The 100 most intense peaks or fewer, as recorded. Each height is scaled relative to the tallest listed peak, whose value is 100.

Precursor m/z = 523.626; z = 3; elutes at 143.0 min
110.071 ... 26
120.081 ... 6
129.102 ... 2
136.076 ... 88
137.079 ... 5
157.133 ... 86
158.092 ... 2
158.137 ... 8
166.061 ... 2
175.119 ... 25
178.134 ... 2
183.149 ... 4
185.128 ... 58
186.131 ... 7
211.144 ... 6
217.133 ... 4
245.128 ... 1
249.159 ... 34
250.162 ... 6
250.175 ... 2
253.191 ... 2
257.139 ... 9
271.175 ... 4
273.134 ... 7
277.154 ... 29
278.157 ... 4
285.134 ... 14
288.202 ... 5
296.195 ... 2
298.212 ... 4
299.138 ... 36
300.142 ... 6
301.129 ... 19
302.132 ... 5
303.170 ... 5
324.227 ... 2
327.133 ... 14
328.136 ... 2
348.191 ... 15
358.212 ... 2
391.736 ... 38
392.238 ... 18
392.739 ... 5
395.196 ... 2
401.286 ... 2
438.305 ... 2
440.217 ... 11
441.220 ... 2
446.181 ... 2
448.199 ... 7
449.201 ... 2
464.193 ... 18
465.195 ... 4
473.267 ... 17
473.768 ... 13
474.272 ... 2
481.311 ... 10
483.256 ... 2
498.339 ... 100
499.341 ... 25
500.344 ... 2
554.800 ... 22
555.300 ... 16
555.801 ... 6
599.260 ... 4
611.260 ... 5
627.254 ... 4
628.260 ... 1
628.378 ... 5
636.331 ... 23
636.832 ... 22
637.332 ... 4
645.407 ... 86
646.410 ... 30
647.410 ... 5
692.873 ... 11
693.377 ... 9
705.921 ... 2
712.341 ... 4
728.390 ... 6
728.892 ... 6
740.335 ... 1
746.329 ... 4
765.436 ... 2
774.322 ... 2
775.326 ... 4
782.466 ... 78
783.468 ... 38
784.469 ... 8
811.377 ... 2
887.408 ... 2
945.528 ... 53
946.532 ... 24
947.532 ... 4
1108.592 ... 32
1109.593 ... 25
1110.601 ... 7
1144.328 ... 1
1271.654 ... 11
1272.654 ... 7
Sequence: LALYYYHFPLLR
Probability: 0.99
Modified residues: none
Cleavages seen: 11 of 11
Stretches of unproven order: none
Annotation: 110.071 is imm(H), 120.081 is imm(F), 136.076 is imm(Y), 137.079 is imm(Y) M+1, 157.133 is a2, 158.092 is y1-NH3, 158.137 is a2 M+1, 175.119 is y1, 183.149 is PL-CO internal, 185.128 is b2, 186.131 is b2 M+1, 211.144 is PL internal, 217.133 is FP-CO internal, 245.128 is FP internal, 249.159 is LY-CO internal, 250.162 is LY-CO internal M+1, 257.139 is HF-CO internal, 271.175 is y2-NH3, 273.134 is YH-CO internal, 277.154 is LY internal, 278.157 is LY internal M+1, 285.134 is HF internal, 288.202 is y2, 298.212 is b3, 299.138 is YY-CO internal, 300.142 is YY-CO internal M+1, 301.129 is YH internal, 302.132 is YH internal M+1, 324.227 is PLL internal, 327.133 is YY internal, 328.136 is YY internal M+1, 348.191 is ALY internal, 358.212 is FPL internal, 391.736 is y6 2+, 392.238 is y6 2+ M+1, 392.739 is y6 2+ M+2, 401.286 is y3, 440.217 is LYY internal, 441.220 is LYY internal M+1, 448.199 is YHF internal, 449.201 is YHF internal M+1, 464.193 is YYH internal, 465.195 is YYH internal M+1, 473.267 is y7 2+, 473.768 is y7 2+ M+1, 474.272 is y7 2+ M+2, 481.311 is y4-NH3, 498.339 is y4, 499.341 is y4 M+1, 500.344 is y4 M+2, 554.800 is y8 2+, 555.300 is y8 2+ M+1, 555.801 is y8 2+ M+2, 611.260 is YYHF internal, 627.254 is YYYH internal, 628.260 is YYYH internal M+1, 628.378 is y5-NH3, 636.331 is y9 2+, 636.832 is y9 2+ M+1, 637.332 is y9 2+ M+2, 645.407 is y5, 646.410 is y5 M+1, 647.410 is y5 M+2, 692.873 is y10 2+, 693.377 is y10 2+ M+1, 728.390 is y11 2+, 728.892 is y11 2+ M+1, 765.436 is y6-NH3, 782.466 is y6, 783.468 is y6 M+1, 784.469 is y6 M+2, 945.528 is y7, 946.532 is y7 M+1, 947.532 is y7 M+2, 1108.592 is y8, 1109.593 is y8 M+1, 1110.601 is y8 M+2, 1271.654 is y9, 1272.654 is y9 M+1

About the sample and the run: The sample: organism: microbial mat metagenome (Epsilon- and Gammaproteobacteria); material: filamentous microbial biofilm; setting: shallow-water marine gas vent, about 3 m depth; extract: total protein, Laemmli buffer and urea, in-gel trypsin digest; method: label-free nanoLC-MS/MS, C18, Q Exactive HF, data-dependent acquisition. Protein cleavage by trypsin.